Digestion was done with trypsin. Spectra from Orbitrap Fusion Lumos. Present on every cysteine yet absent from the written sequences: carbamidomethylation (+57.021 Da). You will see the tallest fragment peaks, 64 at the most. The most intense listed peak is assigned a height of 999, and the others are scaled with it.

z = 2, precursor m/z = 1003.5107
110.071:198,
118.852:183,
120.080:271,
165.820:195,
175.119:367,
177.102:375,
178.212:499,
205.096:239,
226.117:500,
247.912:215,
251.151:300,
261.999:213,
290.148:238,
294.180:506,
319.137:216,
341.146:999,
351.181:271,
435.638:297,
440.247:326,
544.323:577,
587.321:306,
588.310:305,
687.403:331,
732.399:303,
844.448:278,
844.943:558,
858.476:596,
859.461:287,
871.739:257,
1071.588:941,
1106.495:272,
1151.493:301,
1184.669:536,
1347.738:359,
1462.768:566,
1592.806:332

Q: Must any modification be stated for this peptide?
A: No, there is none to report.

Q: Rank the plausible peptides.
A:
#1 GFNPQDYLNVTNVHLFK | 0.99

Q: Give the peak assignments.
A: imm(H) at 110.07; imm(F) at 120.08; a2+ at 177.10; b2+ at 205.10; internal PQ at 226.12; internal HL at 251.15; y2+ at 294.18; b3+ at 319.14; internal PQD at 341.15; y4+ at 544.32; y14++ at 844.45; y14++ iso1 at 844.94; y7+ at 858.48; y9+ at 1071.59; y10+ at 1184.67; y11+ at 1347.74; y12+ at 1462.77

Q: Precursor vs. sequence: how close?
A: The error is +0.5 ppm relative to the theoretical m/z of 1003.5102.

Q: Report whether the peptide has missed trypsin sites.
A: Missed sites: 0.